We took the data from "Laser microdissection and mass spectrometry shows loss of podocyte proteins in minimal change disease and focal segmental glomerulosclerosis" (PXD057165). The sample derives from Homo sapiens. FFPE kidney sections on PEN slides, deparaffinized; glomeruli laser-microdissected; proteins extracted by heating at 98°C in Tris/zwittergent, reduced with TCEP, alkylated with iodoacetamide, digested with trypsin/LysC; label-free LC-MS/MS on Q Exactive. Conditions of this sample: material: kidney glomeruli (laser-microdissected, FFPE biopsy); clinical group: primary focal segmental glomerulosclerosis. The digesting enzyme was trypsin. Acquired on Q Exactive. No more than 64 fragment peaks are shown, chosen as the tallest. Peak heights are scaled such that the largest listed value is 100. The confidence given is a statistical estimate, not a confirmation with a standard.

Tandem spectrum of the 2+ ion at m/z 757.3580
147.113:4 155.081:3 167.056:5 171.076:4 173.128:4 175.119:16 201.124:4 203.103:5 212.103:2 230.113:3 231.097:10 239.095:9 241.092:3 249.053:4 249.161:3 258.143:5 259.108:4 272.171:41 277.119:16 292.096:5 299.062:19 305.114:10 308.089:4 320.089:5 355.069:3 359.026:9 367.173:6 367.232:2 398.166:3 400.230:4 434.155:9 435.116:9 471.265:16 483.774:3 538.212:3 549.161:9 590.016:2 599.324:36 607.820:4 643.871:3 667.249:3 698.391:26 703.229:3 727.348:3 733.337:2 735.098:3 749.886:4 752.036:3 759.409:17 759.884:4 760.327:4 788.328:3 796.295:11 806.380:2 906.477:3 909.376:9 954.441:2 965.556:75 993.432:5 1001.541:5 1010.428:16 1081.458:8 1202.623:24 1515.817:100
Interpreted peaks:
175.119 → y1
272.171 → y2
400.230 → y3
471.265 → y4
599.324 → y5
698.391 → y6
965.556 → y9
249.053 → b2
320.089 → b3
435.116 → b4
549.161 → b5
703.229 → b7
292.096 → a3
367.232 → internal PGLV
398.166 → internal PADN
Rank 1: C[Trioxidation]PADNPGLVQAQPR (0.85) / other (0.15)
Mods: trioxidation on C1; Molecular formula: C61H100N20O23S; Theoretical neutral mass: 1512.6991 Da; Mass error: +1.6 ppm; Bonds covered: 11 of 13; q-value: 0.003; Neutral mass: 1512.701 Da; Stretches of unproven order: C1-P2, P6-G7